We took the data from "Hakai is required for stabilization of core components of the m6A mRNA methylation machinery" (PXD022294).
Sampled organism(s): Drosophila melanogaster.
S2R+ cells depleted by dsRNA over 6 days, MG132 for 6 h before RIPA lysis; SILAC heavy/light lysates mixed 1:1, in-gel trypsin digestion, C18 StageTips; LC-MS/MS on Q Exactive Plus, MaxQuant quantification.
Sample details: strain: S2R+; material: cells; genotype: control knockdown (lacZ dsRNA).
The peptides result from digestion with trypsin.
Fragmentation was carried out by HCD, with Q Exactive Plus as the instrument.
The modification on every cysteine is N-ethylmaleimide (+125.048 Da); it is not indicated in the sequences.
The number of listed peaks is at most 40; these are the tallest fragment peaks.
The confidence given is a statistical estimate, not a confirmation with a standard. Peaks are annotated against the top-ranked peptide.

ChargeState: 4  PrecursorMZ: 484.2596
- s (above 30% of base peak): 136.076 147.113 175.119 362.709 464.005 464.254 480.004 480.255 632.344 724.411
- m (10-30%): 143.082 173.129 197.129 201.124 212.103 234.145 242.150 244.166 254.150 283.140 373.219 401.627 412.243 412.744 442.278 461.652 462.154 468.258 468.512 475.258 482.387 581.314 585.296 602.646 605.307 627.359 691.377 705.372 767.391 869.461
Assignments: 147.113 = y1 +K, 234.145 = y2 +S, 605.307 = y5 +HAY, 602.646 = y15^3, 627.359 = b5, 468.258 = parent-64^4, 480.004 = parent-17^4, 136.076 = imm Y, 468.512 = parent-64^4 M+1, 480.255 = parent-17^4 M+1
Candidates, best first:
#1 KVNREIIETM(+15.99)VHAYSK (prob. 0.90)
Modified residues: oxidation on M10
Chemical formula: C84H140N24O26S
Calculated monoisotopic mass: 1933.0091 Da
Mass error: +0.1 ppm
Explained intensity: 29%
Protein match: Protein argonaute-1 (AGO1, Q32KD4)
Precursor neutral mass: 1933.009 Da
Residues whose order the peaks leave open: V2-E5, I6-V11, H12-Y14